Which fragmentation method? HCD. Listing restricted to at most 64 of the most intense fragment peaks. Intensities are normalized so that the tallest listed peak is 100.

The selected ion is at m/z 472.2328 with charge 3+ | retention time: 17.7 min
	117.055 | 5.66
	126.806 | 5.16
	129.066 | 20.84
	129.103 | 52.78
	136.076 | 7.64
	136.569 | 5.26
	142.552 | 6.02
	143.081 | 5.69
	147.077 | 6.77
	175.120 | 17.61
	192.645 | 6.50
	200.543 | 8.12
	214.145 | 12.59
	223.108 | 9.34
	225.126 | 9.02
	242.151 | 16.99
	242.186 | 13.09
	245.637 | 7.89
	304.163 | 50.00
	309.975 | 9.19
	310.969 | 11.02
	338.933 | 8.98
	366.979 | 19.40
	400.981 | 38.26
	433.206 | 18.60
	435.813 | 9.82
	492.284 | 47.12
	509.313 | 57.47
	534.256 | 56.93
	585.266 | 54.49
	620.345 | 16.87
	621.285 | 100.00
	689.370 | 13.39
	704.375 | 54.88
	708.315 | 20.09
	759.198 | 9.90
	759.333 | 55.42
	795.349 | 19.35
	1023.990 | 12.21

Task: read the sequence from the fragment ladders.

The precursor is at m/z 472.2328, its charge is 3+, and its neutral mass is 1413.677 Da.

The y series goes from the C-terminus, and its starting value is water plus a proton (19.018):
y1 175.120: +156.102 = R
y2 304.163: +129.043 = E
y3 433.206: +129.043 = E
y4 534.256: +101.050 = T
y5 621.285: +87.029 = S
y6 708.315: +87.030 = S
y7 795.349: +87.034 = S
MH+ minus the last y ion: 619.33 = residues not identified by this step

b series, read from the N-terminus, starting from a proton (1.007):
b2 242.186: +241.179 = maybe K + L/I; order not shown
b4 492.284: +250.098 = maybe S + Y; order not shown
b5 620.345: +128.061 = Q

Putting the steps together: <241.179><250.098>QSSSTEER. This is not a full sequence.

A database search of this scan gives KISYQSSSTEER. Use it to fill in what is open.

KI weighs 241.179, for the gap of 241.179.
SY weighs 250.095, for the gap of 250.098.
Total: 1413.674 Da calculated, 1413.677 Da from the precursor.

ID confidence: firm, 99%
Fragment assignments: Y immonium (136.076); y1 (175.120); b2 (242.186); y2 (304.163); y3 (433.206); b4 (492.284); y4 (534.256); b5 (620.345); y5 (621.285); b6-H2O (689.370); y6 (708.315); y7 (795.349)